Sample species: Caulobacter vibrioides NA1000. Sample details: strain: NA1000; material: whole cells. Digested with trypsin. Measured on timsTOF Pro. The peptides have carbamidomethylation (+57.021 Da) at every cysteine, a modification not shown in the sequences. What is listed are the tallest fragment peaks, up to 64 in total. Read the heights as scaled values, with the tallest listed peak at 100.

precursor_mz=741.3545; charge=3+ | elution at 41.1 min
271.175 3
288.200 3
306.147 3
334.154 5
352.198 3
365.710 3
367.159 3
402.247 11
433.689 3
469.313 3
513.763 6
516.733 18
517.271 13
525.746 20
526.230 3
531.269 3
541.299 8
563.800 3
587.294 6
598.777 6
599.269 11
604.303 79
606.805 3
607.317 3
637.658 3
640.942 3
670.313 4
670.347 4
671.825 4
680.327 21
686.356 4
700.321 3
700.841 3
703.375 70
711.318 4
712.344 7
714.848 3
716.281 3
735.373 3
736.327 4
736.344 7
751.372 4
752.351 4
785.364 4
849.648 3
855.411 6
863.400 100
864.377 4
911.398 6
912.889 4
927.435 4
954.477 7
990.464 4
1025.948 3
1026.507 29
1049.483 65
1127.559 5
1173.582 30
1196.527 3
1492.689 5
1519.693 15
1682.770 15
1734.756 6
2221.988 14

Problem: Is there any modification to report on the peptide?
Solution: Yes, record deamidation on N7.

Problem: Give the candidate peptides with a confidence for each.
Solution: KDPTVEN(+0.98)GLAFWCVSDNLR, probability 98%

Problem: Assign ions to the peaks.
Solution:
  271.175 y2-NH3
  288.200 y2
  334.154 internal-FW
  402.247 y3
  513.763 b10^2
  516.733 y8-NH3^2
  517.271 y4
  541.299 b5
  587.294 b11^2
  598.777 y9^2
  599.269 internal-PTVEN(+0.98)G
  604.303 y5
  670.347 b6
  671.825 b12-NH3^2
  680.327 b12^2
  686.356 y6-NH3
  703.375 y6
  785.364 b7
  863.400 y7
  1026.507 b10
  1049.483 y8
  1173.582 b11
  1519.693 b13